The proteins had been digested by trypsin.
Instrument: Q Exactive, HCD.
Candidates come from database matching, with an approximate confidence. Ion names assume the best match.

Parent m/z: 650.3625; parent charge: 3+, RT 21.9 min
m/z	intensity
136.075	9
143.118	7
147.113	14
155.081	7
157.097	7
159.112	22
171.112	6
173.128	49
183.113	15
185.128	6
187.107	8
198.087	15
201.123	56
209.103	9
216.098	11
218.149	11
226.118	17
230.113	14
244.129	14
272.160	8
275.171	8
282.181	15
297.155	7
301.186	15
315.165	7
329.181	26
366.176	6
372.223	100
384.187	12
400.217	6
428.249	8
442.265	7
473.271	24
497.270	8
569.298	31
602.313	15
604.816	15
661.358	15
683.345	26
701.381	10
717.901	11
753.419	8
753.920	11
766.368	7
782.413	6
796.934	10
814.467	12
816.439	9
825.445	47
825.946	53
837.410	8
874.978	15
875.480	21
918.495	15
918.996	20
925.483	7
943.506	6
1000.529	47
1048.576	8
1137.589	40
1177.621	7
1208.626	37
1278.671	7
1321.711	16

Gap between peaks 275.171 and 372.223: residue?
The gap is 97.052, which matches proline (P), residue mass 97.053.

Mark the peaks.
y1 = 147.113 | y2 = 218.149 | y3 = 275.171 | y4 = 372.223 | y5 = 473.271 | y6 = 602.313 | y7 = 701.381 | y8 = 814.467 | y9 = 943.506 | y10 = 1000.529 | y11 = 1137.589 | y11++ = 569.298 | y12 = 1208.626 | y12++ = 604.816 | y13 = 1321.711 | y13++ = 661.358 | y14++ = 717.901 | y15++ = 753.419 | y16++ = 796.934 | y17++ = 825.445 | y18++ = 874.978 | y19++ = 918.495 | b2 = 201.123 | y17-H2O++ = 816.439 | b2-H2O = 183.113 | b3-H2O = 282.181 | b6-H2O = 497.270 | a2 = 173.128 | int(PG) = 155.081 | int(VG) = 157.097 | int(SV-CO) = 159.112 | int(AI) = 185.128 | int(SV) = 187.107 | int(GSA-H2O) = 198.087 | int(AH) = 209.103 | int(GSA) = 216.098 | int(PGA) = 226.118 | int(SVG) = 244.129 | int(SAI) = 272.160 | int(VGSA) = 315.165 | int(GSAI) = 329.181 | y15++ isotope = 753.920 | y17++ isotope = 825.946 | y18++ isotope = 875.480 | y19++ isotope = 918.996

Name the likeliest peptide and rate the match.
LSVGSAIIAHGELVETPGAK
How sure: 99%
Next best: none in contention

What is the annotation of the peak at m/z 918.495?
That peak, m/z 918.495, is y19++: the last 19 residues (SVGSAIIAHGELVETPGAK), charge 2+.

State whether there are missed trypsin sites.
Missed cleavages: none.

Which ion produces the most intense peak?
Peak at m/z 372.223, assigned y4: the last 4 residues (PGAK), charge 1+.